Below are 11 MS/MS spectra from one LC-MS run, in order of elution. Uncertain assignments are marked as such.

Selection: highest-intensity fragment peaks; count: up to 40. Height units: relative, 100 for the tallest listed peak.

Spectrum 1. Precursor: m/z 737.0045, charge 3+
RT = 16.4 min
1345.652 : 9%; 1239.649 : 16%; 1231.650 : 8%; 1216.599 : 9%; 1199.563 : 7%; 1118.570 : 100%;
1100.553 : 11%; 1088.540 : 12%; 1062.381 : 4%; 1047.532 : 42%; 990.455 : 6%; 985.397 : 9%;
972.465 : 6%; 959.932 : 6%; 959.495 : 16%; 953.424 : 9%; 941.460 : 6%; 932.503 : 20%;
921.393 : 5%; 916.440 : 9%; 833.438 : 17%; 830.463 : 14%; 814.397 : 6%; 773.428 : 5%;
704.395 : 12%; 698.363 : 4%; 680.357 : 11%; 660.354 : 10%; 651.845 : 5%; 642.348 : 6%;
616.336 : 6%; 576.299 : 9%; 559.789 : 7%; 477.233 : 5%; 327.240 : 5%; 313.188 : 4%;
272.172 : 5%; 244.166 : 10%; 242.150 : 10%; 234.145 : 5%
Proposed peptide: SSNSGDEGKEQEEGLSSLEPK with an M+2 precursor (fairly confident, 95%) / SSN[+0.9840]SGDEGKEQEEGLSSLEPK with an M+1 precursor (doubtful, 5%)
A deamidated peptide is hard to tell from a heavier isotope of the unmodified one.
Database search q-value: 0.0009
Fragment matches for the leading candidate:
1345.652 : 9% y12; 1239.649 : 16% unassigned; 1231.650 : 8% unassigned; 1216.599 : 9% y11; 1199.563 : 7% y11-NH3; 1118.570 : 100% unassigned;
1100.553 : 11% unassigned; 1088.540 : 12% y10; 1062.381 : 4% unassigned; 1047.532 : 42% unassigned; 990.455 : 6% unassigned; 985.397 : 9% unassigned;
972.465 : 6% unassigned; 959.932 : 6% y18++; 959.495 : 16% y9; 953.424 : 9% unassigned; 941.460 : 6% unassigned; 932.503 : 20% unassigned;
921.393 : 5% unassigned; 916.440 : 9% y17++; 833.438 : 17% unassigned; 830.463 : 14% y8; 814.397 : 6% unassigned; 773.428 : 5% y7;
704.395 : 12% unassigned; 698.363 : 4% unassigned; 680.357 : 11% unassigned; 660.354 : 10% y6; 651.845 : 5% unassigned; 642.348 : 6% y6-H2O;
616.336 : 6% unassigned; 576.299 : 9% unassigned; 559.789 : 7% unassigned; 477.233 : 5% unassigned; 327.240 : 5% unassigned; 313.188 : 4% unassigned;
272.172 : 5% unassigned; 244.166 : 10% y2; 242.150 : 10% unassigned; 234.145 : 5% unassigned

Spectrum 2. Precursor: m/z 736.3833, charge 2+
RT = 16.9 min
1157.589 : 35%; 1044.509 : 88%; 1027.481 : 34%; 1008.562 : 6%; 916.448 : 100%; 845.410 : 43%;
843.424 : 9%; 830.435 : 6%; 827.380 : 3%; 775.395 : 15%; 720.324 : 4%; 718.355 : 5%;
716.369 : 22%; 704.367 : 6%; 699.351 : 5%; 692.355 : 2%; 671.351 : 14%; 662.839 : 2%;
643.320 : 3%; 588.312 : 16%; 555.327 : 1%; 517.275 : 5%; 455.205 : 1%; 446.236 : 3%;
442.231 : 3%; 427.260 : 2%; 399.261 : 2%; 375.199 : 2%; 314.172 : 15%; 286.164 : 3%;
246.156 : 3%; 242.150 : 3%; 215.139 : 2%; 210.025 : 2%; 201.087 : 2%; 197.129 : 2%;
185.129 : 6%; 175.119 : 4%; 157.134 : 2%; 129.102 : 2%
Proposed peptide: LAEIQAEQAAAEAR with an M+1 precursor (confident, 99%)
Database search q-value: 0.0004
Fragment matches:
1157.589 : 35% y11; 1044.509 : 88% y10; 1027.481 : 34% y10-NH3; 1008.562 : 6% unassigned; 916.448 : 100% y9; 845.410 : 43% y8;
843.424 : 9% unassigned; 830.435 : 6% unassigned; 827.380 : 3% unassigned; 775.395 : 15% unassigned; 720.324 : 4% unassigned; 718.355 : 5% unassigned;
716.369 : 22% y7; 704.367 : 6% unassigned; 699.351 : 5% unassigned; 692.355 : 2% unassigned; 671.351 : 14% unassigned; 662.839 : 2% unassigned;
643.320 : 3% unassigned; 588.312 : 16% y6; 555.327 : 1% unassigned; 517.275 : 5% y5; 455.205 : 1% unassigned; 446.236 : 3% y4;
442.231 : 3% int AEIQ; 427.260 : 2% unassigned; 399.261 : 2% unassigned; 375.199 : 2% y3; 314.172 : 15% b3; 286.164 : 3% unassigned;
246.156 : 3% y2; 242.150 : 3% int IQ; 215.139 : 2% unassigned; 210.025 : 2% unassigned; 201.087 : 2% int AE; 197.129 : 2% unassigned;
185.129 : 6% b2; 175.119 : 4% y1; 157.134 : 2% a2; 129.102 : 2% unassigned

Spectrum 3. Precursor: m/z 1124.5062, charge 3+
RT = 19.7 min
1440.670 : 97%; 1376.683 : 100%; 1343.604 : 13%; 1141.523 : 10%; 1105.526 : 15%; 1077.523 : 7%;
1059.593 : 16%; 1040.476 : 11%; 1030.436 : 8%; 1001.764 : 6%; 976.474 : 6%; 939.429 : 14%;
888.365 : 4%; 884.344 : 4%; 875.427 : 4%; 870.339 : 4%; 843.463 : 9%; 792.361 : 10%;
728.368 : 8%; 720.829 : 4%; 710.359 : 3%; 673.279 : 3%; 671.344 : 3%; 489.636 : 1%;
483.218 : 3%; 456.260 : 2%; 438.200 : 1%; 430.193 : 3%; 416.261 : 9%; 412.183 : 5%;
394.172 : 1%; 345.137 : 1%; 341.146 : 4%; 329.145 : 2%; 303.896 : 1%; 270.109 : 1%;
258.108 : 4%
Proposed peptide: AADATAGDVEGEEGSDKANAAPTTTTFGGM[+15.9949]DGLAR with an M+1 precursor (leaning, 80%) / AADATAGDVEGEEGSDKAN[+0.9840]AAPTTTTFGGM[+15.9949]DGLAR (doubtful, 10%)
A deamidated peptide is hard to tell from a heavier isotope of the unmodified one.
Fragment matches for the leading candidate:
1440.670 : 97% y14; 1376.683 : 100% unassigned; 1343.604 : 13% y13; 1141.523 : 10% y11; 1105.526 : 15% unassigned; 1077.523 : 7% y11-CH4SO;
1059.593 : 16% unassigned; 1040.476 : 11% y10; 1030.436 : 8% unassigned; 1001.764 : 6% unassigned; 976.474 : 6% y10-CH4SO; 939.429 : 14% y9;
888.365 : 4% unassigned; 884.344 : 4% unassigned; 875.427 : 4% y18-H2O++; 870.339 : 4% unassigned; 843.463 : 9% unassigned; 792.361 : 10% y8;
728.368 : 8% y8-CH4SO; 720.829 : 4% y14++; 710.359 : 3% unassigned; 673.279 : 3% b8; 671.344 : 3% y7-CH4SO; 489.636 : 1% unassigned;
483.218 : 3% b6-H2O; 456.260 : 2% unassigned; 438.200 : 1% unassigned; 430.193 : 3% b5; 416.261 : 9% y4; 412.183 : 5% b5-H2O;
394.172 : 1% unassigned; 345.137 : 1% int TAGD; 341.146 : 4% unassigned; 329.145 : 2% b4; 303.896 : 1% unassigned; 270.109 : 1% unassigned;
258.108 : 4% b3

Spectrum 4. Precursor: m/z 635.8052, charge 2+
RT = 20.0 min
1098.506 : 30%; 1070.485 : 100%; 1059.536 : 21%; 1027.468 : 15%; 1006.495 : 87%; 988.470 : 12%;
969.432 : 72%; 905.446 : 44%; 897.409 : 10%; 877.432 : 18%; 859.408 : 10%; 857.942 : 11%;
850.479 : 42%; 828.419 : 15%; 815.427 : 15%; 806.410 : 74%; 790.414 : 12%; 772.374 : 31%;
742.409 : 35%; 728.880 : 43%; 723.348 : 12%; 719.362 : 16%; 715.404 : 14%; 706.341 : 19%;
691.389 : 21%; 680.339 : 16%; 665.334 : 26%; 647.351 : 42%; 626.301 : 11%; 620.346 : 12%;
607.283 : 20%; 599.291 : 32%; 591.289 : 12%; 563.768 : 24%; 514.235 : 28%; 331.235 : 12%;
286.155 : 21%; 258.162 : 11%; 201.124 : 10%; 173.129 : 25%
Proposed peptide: SLTM[+31.9898]DAM[+15.9949]AALAK (fairly confident, 90%)
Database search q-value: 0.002
Fragment matches:
1098.506 : 30% unassigned; 1070.485 : 100% y10; 1059.536 : 21% unassigned; 1027.468 : 15% unassigned; 1006.495 : 87% y10-CH4SO; 988.470 : 12% unassigned;
969.432 : 72% y9; 905.446 : 44% y9-CH4SO; 897.409 : 10% unassigned; 877.432 : 18% unassigned; 859.408 : 10% unassigned; 857.942 : 11% unassigned;
850.479 : 42% unassigned; 828.419 : 15% unassigned; 815.427 : 15% unassigned; 806.410 : 74% y8; 790.414 : 12% unassigned; 772.374 : 31% unassigned;
742.409 : 35% y8-CH4SO; 728.880 : 43% unassigned; 723.348 : 12% unassigned; 719.362 : 16% unassigned; 715.404 : 14% unassigned; 706.341 : 19% unassigned;
691.389 : 21% y7; 680.339 : 16% unassigned; 665.334 : 26% unassigned; 647.351 : 42% unassigned; 626.301 : 11% unassigned; 620.346 : 12% y6;
607.283 : 20% unassigned; 599.291 : 32% unassigned; 591.289 : 12% unassigned; 563.768 : 24% unassigned; 514.235 : 28% unassigned; 331.235 : 12% y3;
286.155 : 21% unassigned; 258.162 : 11% unassigned; 201.124 : 10% b2; 173.129 : 25% a2

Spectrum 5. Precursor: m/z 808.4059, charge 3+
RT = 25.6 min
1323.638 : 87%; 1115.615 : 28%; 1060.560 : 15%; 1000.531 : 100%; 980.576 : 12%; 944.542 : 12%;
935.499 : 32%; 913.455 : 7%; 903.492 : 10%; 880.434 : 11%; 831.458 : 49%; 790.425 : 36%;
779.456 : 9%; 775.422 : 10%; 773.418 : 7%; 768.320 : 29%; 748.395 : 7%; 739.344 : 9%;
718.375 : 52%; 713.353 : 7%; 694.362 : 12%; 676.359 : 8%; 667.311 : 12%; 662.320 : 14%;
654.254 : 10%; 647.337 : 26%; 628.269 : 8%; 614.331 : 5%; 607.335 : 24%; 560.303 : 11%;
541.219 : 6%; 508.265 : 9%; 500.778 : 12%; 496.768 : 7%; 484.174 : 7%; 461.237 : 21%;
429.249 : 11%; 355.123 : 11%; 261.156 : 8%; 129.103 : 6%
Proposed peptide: DRHVVSIQGSEDVPQDEASLLK with an M+1 precursor (fairly confident, 90%)
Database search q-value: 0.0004
Fragment matches:
1323.638 : 87% b12; 1115.615 : 28% unassigned; 1060.560 : 15% unassigned; 1000.531 : 100% y9; 980.576 : 12% unassigned; 944.542 : 12% unassigned;
935.499 : 32% b8; 913.455 : 7% unassigned; 903.492 : 10% y8; 880.434 : 11% unassigned; 831.458 : 49% unassigned; 790.425 : 36% b7-NH3;
779.456 : 9% unassigned; 775.422 : 10% y7; 773.418 : 7% unassigned; 768.320 : 29% unassigned; 748.395 : 7% unassigned; 739.344 : 9% unassigned;
718.375 : 52% unassigned; 713.353 : 7% unassigned; 694.362 : 12% b6; 676.359 : 8% b6-H2O; 667.311 : 12% unassigned; 662.320 : 14% b12++;
654.254 : 10% unassigned; 647.337 : 26% unassigned; 628.269 : 8% unassigned; 614.331 : 5% unassigned; 607.335 : 24% b5; 560.303 : 11% unassigned;
541.219 : 6% unassigned; 508.265 : 9% b4; 500.778 : 12% y9++; 496.768 : 7% b9++; 484.174 : 7% unassigned; 461.237 : 21% unassigned;
429.249 : 11% unassigned; 355.123 : 11% unassigned; 261.156 : 8% unassigned; 129.103 : 6% y1-H2O

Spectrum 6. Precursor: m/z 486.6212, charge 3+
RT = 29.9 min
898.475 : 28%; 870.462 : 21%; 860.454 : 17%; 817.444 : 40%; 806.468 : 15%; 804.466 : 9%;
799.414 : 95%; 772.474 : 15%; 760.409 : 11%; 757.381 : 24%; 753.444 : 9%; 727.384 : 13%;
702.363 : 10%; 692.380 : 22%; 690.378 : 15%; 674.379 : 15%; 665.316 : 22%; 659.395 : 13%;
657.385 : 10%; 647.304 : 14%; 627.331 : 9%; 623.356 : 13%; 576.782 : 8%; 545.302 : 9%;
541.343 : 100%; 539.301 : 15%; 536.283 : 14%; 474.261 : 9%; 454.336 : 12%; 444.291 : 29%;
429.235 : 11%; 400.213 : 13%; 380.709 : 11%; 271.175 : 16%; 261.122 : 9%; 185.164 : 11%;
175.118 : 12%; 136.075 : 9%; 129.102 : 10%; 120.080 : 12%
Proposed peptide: KLVLM[+15.9949]TDVPGVLR with an M+1 precursor (fairly confident, 90%)
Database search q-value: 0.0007
Fragment matches:
898.475 : 28% unassigned; 870.462 : 21% unassigned; 860.454 : 17% unassigned; 817.444 : 40% b7; 806.468 : 15% unassigned; 804.466 : 9% unassigned;
799.414 : 95% unassigned; 772.474 : 15% unassigned; 760.409 : 11% unassigned; 757.381 : 24% unassigned; 753.444 : 9% b7-CH4SO; 727.384 : 13% unassigned;
702.363 : 10% unassigned; 692.380 : 22% unassigned; 690.378 : 15% unassigned; 674.379 : 15% unassigned; 665.316 : 22% unassigned; 659.395 : 13% unassigned;
657.385 : 10% unassigned; 647.304 : 14% unassigned; 627.331 : 9% unassigned; 623.356 : 13% unassigned; 576.782 : 8% unassigned; 545.302 : 9% unassigned;
541.343 : 100% y5; 539.301 : 15% unassigned; 536.283 : 14% unassigned; 474.261 : 9% unassigned; 454.336 : 12% b4; 444.291 : 29% y4;
429.235 : 11% unassigned; 400.213 : 13% unassigned; 380.709 : 11% unassigned; 271.175 : 16% y5++; 261.122 : 9% unassigned; 185.164 : 11% unassigned;
175.118 : 12% y1; 136.075 : 9% unassigned; 129.102 : 10% unassigned; 120.080 : 12% unassigned

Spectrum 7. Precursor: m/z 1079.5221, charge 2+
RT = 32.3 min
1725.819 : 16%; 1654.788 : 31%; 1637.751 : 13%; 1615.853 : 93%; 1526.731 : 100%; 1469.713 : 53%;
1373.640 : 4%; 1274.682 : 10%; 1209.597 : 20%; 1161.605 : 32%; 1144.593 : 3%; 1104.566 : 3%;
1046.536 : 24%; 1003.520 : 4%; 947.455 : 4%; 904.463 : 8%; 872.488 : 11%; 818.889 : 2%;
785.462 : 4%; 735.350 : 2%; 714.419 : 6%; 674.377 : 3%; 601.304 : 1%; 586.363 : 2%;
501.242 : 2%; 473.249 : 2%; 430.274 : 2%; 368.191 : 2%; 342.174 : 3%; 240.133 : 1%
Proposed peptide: GGFPASQGPYYC[+57.0215]SAGAGVAIAR with an M+1 precursor (tentative, 60%) / other (tentative, 40%)
Fragment matches:
1725.819 : 16% unassigned; 1654.788 : 31% unassigned; 1637.751 : 13% unassigned; 1615.853 : 93% unassigned; 1526.731 : 100% unassigned; 1469.713 : 53% unassigned;
1373.640 : 4% unassigned; 1274.682 : 10% unassigned; 1209.597 : 20% unassigned; 1161.605 : 32% unassigned; 1144.593 : 3% unassigned; 1104.566 : 3% unassigned;
1046.536 : 24% unassigned; 1003.520 : 4% unassigned; 947.455 : 4% unassigned; 904.463 : 8% unassigned; 872.488 : 11% y10; 818.889 : 2% unassigned;
785.462 : 4% y9; 735.350 : 2% unassigned; 714.419 : 6% y8; 674.377 : 3% unassigned; 601.304 : 1% unassigned; 586.363 : 2% y6;
501.242 : 2% unassigned; 473.249 : 2% unassigned; 430.274 : 2% y4; 368.191 : 2% unassigned; 342.174 : 3% unassigned; 240.133 : 1% unassigned

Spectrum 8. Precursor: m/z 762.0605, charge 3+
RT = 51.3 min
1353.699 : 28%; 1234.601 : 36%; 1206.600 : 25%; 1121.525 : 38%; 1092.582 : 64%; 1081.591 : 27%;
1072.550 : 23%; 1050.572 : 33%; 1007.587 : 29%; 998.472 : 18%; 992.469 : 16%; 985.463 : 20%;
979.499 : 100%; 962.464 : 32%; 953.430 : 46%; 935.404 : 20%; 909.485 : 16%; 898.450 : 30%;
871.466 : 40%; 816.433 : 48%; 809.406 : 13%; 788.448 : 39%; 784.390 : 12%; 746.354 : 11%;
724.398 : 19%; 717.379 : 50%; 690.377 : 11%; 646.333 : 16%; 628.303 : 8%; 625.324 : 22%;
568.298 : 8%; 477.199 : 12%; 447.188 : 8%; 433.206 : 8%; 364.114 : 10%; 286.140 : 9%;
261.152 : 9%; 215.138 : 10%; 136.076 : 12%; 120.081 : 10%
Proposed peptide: no confident match

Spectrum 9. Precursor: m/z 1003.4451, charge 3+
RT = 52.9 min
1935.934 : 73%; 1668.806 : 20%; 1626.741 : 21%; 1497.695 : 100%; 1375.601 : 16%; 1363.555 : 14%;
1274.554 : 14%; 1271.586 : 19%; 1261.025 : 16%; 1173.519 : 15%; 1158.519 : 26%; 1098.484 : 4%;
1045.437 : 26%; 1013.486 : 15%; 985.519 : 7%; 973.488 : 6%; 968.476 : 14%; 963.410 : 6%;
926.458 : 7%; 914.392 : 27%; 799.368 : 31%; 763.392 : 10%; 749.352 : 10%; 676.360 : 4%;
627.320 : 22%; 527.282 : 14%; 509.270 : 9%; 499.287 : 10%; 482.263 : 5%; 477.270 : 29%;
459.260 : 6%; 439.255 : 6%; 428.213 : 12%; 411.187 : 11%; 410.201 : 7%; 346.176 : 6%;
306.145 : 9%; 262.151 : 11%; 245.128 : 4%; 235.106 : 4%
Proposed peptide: GILGFTDEQVVSSDFTTC[+57.0215]SYSSIVDSR + a potassium ion in place of a proton (+37.956 Da) (site open) (tentative, 40%) / other (tentative, 60%)
Fragment matches:
1935.934 : 73% unassigned; 1668.806 : 20% unassigned; 1626.741 : 21% unassigned; 1497.695 : 100% unassigned; 1375.601 : 16% y12; 1363.555 : 14% unassigned;
1274.554 : 14% y11; 1271.586 : 19% unassigned; 1261.025 : 16% y22++; 1173.519 : 15% y10; 1158.519 : 26% unassigned; 1098.484 : 4% b10;
1045.437 : 26% unassigned; 1013.486 : 15% y9; 985.519 : 7% unassigned; 973.488 : 6% unassigned; 968.476 : 14% unassigned; 963.410 : 6% unassigned;
926.458 : 7% y8; 914.392 : 27% unassigned; 799.368 : 31% unassigned; 763.392 : 10% y7; 749.352 : 10% unassigned; 676.360 : 4% y6;
627.320 : 22% unassigned; 527.282 : 14% unassigned; 509.270 : 9% unassigned; 499.287 : 10% unassigned; 482.263 : 5% unassigned; 477.270 : 29% unassigned;
459.260 : 6% unassigned; 439.255 : 6% unassigned; 428.213 : 12% unassigned; 411.187 : 11% unassigned; 410.201 : 7% unassigned; 346.176 : 6% unassigned;
306.145 : 9% unassigned; 262.151 : 11% y2; 245.128 : 4% unassigned; 235.106 : 4% unassigned

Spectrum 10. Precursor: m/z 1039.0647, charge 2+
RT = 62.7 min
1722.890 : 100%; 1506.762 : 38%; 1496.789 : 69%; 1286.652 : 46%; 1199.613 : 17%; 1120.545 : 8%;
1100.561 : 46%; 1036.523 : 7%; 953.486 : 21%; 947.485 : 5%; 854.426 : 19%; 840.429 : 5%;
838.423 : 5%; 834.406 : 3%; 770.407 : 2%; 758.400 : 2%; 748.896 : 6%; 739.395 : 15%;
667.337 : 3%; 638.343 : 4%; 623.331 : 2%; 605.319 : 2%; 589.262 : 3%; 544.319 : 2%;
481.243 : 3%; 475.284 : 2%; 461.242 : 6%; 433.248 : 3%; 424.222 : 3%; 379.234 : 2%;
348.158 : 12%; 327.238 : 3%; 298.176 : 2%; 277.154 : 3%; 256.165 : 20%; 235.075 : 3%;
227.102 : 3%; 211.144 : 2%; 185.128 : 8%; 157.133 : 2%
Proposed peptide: AIAVPEPLSVFVDTYGTGIK (confident, 99%)
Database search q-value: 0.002
Fragment matches:
1722.890 : 100% y16; 1506.762 : 38% unassigned; 1496.789 : 69% y14; 1286.652 : 46% y12; 1199.613 : 17% y11; 1120.545 : 8% unassigned;
1100.561 : 46% y10; 1036.523 : 7% unassigned; 953.486 : 21% y9; 947.485 : 5% unassigned; 854.426 : 19% y8; 840.429 : 5% unassigned;
838.423 : 5% unassigned; 834.406 : 3% unassigned; 770.407 : 2% unassigned; 758.400 : 2% unassigned; 748.896 : 6% y14++; 739.395 : 15% y7;
667.337 : 3% unassigned; 638.343 : 4% y6; 623.331 : 2% int PEPLSV; 605.319 : 2% unassigned; 589.262 : 3% unassigned; 544.319 : 2% unassigned;
481.243 : 3% unassigned; 475.284 : 2% y5; 461.242 : 6% unassigned; 433.248 : 3% unassigned; 424.222 : 3% unassigned; 379.234 : 2% unassigned;
348.158 : 12% unassigned; 327.238 : 3% unassigned; 298.176 : 2% int PLS; 277.154 : 3% unassigned; 256.165 : 20% b3; 235.075 : 3% unassigned;
227.102 : 3% int PE; 211.144 : 2% int PL; 185.128 : 8% b2; 157.133 : 2% a2

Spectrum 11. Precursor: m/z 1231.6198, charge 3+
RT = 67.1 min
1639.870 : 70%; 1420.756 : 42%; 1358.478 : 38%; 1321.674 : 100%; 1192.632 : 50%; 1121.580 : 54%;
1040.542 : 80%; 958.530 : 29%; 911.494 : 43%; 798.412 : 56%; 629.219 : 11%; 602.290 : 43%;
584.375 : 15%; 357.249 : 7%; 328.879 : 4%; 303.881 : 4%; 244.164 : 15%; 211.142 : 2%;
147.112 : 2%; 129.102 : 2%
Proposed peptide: TPFGQAPVIELDNGEM[+15.9949]IAQTAAVEAYAATMGGLLPK with an M+2 precursor (tentative, 55%) / TPFGQAPVIELDN[+0.9840]GEM[+15.9949]IAQTAAVEAYAATMGGLLPK with an M+1 precursor (doubtful, 35%) / other (doubtful, 10%)
A deamidated peptide is hard to tell from a heavier isotope of the unmodified one.
Fragment matches for the leading candidate:
1639.870 : 70% unassigned; 1420.756 : 42% y14; 1358.478 : 38% unassigned; 1321.674 : 100% y13; 1192.632 : 50% y12; 1121.580 : 54% unassigned;
1040.542 : 80% b10; 958.530 : 29% y10; 911.494 : 43% b9; 798.412 : 56% b8; 629.219 : 11% unassigned; 602.290 : 43% b6;
584.375 : 15% y6; 357.249 : 7% y3; 328.879 : 4% unassigned; 303.881 : 4% unassigned; 244.164 : 15% y2; 211.142 : 2% int LP;
147.112 : 2% y1; 129.102 : 2% y1-H2O

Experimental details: Sample origin: Polytomella sp. SAG 198.80. Recorded for this sample: strain: SAG 198.80; material: cells; medium: HAP medium with acetate (1 gC/L); time: exponential growth phase. Cleaved with trypsin. Measured on Q Exactive HF.